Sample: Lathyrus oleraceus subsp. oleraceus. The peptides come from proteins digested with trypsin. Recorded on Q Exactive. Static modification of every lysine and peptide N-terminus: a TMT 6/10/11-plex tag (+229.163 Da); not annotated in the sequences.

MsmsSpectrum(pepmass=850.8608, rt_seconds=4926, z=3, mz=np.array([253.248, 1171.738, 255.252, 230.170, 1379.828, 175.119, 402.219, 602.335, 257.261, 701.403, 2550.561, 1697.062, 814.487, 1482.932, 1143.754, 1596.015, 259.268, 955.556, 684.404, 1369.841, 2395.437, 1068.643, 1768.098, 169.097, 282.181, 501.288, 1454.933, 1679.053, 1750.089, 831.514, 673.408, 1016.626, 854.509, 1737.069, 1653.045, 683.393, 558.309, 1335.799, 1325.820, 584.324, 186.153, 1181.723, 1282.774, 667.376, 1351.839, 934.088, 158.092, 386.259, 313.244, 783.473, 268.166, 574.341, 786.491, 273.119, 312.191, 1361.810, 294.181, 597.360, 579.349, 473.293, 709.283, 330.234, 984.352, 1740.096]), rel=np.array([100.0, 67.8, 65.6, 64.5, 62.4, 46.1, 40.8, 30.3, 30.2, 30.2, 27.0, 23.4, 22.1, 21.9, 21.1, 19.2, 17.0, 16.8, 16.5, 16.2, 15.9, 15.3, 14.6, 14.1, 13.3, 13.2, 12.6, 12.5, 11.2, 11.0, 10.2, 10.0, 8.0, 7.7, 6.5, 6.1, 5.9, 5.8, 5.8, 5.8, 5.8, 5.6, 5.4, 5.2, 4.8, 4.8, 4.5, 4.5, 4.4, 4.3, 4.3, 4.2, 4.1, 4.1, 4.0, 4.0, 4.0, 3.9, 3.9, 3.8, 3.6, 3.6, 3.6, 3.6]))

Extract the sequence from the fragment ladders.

The precursor, m/z 850.8608 with charge state 3+, has neutral mass 2549.561 Da.

We read the y series from the C-terminus, starting from water plus a proton (19.018):
y1 175.119: +156.101 = R
y ion 684.404: +509.285 = an unassigned stretch
y ion 783.473: +99.069 = V
y ion 854.509: +71.036 = A
y ion 955.556: +101.047 = T
y ion 1068.643: +113.087 = L/I
y ion 1181.723: +113.080 = L/I
y ion 1282.774: +101.051 = T
y ion 1379.828: +97.054 = P
y ion 1737.069: +357.241 = K(+229.16)
Last y ion to whole peptide (MH+): 813.50 = an unassigned stretch

b series, N-terminal end first, starting from the mass of a proton (1.007):
b2 402.219: +401.212 = a gap (could be D + G, after taking off the terminal +229.16, in either order)
b3 501.288: +99.069 = V
b4 602.335: +101.047 = T
b5 701.403: +99.068 = V
b6 814.487: +113.084 = L/I
b7 1171.738: +357.251 = K(+229.16)
b9 1369.841: +198.103 = a gap (could be P + T, in either order)
b10 1482.932: +113.091 = L/I
b11 1596.015: +113.083 = L/I
b12 1697.062: +101.047 = T
b13 1768.098: +71.036 = A

These singly charged ions give only part of the sequence: {401.212}VTVLKPTLLTAV{509.285}R. Read L as L or I.

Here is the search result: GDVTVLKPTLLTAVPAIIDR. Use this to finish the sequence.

401.212 Da is [+229.1629]-GD, whose residues add up to 401.211.
509.285 Da is PAIID, whose residues add up to 509.285.
Whole peptide: calculated 2549.556 Da, measured 2549.561.

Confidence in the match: 99%
Matched peaks: y1 +R 175.12, y5^2 294.18, y6 +P 684.40, y7 +V 783.47, y8 +A 854.51, y9 +T 955.56, y10 +L 1068.64, y11 +L 1181.72, y12 +T 1282.77, y13 +P 1379.83, y14 +K 1737.07, b2 +GD 402.22, b3 +V 501.29, b4 +T 602.34, b5 +V 701.40, b6 +L 814.49, b7 +K 1171.74, b9 +PT 1369.84, b10 +L 1482.93, b11 +L 1596.02, b12 +T 1697.06, b13 +A 1768.10, b14^2 +V 934.09, y1-NH3 158.09, y2-NH3 273.12, y6-NH3 667.38, y13-H2O 1361.81, b4-H2O 584.32, b5-H2O 683.39, b9-H2O 1351.84, b12-H2O 1679.05, b13-H2O 1750.09, a3 473.29, a4 574.34, a5 673.41, a6 786.49, a7 1143.75, a10 1454.93, a13 1740.10, precursor 2550.56, int(PA) 169.10, int(AVP) 268.17, int(PAI) 282.18, int(PTL) 312.19, int(PTLLTA) 597.36, tag ion 230.17